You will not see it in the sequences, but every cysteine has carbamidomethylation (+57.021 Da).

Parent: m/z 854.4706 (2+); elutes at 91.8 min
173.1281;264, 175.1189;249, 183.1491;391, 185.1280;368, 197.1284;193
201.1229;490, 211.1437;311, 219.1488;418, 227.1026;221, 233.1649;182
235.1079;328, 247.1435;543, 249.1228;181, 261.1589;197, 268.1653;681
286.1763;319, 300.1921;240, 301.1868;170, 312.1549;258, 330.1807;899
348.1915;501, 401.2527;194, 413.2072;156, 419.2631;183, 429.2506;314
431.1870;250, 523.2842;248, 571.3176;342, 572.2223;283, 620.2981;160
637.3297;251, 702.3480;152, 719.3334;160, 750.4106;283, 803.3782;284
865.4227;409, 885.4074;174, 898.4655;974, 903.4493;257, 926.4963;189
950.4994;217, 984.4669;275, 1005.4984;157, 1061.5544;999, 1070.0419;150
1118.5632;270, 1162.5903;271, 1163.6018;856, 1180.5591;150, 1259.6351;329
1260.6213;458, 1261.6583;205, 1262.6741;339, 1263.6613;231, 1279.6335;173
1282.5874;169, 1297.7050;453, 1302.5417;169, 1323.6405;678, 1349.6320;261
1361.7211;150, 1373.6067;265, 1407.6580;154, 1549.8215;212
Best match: VFTVVTPVDLNYNVK
How sure: confident, 99%
PTMs: none | Chemical formula: C80H126N18O23 | Theoretical neutral mass: 1706.9243 Da | Explained intensity: 30% | Bond coverage: 9 of 14 | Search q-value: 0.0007 | Stretches of unproven order: V1-F2, P7-V8, Y12-K15
Matched peaks: {"219.1488": "a2", "247.1435": "b2", "300.1921": "int TVV", "312.1549": "int PVD", "330.1807": "b3-H2O", "348.1915": "b3", "429.2506": "b4-H2O", "523.2842": "y4", "620.2981": "y5-NH3", "637.3297": "y5", "750.4106": "y6", "865.4227": "y7", "1061.5544": "y9", "1162.5903": "y10", "1261.6583": "y11"}

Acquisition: Sample details: organism: Cuerna striata; material: spermatostyles (pooled from several males); extract: SDS-PAGE gel slice, in-gel tryptic digest; fraction: gel slice 3. The proteins had been digested by trypsin. Instrument: Orbitrap Fusion Lumos.